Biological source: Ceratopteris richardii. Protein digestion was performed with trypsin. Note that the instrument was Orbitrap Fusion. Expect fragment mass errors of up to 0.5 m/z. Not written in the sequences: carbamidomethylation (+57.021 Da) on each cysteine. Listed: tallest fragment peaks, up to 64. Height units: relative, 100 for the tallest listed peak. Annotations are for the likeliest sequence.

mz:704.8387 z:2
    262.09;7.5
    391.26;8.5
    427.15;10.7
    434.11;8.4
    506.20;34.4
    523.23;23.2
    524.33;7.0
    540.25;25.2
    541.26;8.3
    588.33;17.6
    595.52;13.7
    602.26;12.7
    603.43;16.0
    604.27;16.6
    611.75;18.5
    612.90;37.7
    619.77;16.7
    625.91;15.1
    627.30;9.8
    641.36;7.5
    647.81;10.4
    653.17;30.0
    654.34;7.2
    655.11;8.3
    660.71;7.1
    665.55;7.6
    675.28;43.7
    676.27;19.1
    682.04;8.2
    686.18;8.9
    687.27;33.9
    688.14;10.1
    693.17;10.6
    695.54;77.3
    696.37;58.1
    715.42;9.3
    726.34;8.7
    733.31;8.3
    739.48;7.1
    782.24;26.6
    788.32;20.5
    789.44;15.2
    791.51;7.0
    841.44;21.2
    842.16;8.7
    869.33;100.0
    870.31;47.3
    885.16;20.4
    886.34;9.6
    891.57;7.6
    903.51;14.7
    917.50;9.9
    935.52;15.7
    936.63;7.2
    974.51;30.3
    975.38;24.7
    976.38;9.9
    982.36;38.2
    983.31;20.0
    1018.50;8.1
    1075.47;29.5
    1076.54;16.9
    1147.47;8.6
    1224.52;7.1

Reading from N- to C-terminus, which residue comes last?
Arginine (R)

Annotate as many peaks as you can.
262.09 → y2 +SR
391.26 → y3 +E
506.20 → y4 +D
653.17 → y5 +F
782.24 → y6 +E
869.33 → y7 +S
982.36 → y8 +L
1224.52 → y10 +NQ
612.90 → y10²⁺
427.15 → b4
540.25 → b5 +L
627.30 → b6 +S
903.51 → b8 +EF
1018.50 → b9 +D
1147.47 → b10 +E
523.23 → b5-NH3
739.48 → b7-NH3
695.54 → precursor-H2O²⁺
524.33 → b5-NH3 iso1
541.26 → b5 iso1
654.34 → y5 iso1
870.31 → y7 iso1
983.31 → y8 iso1

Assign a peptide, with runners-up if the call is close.
ALNQLSEFDESR (0.99)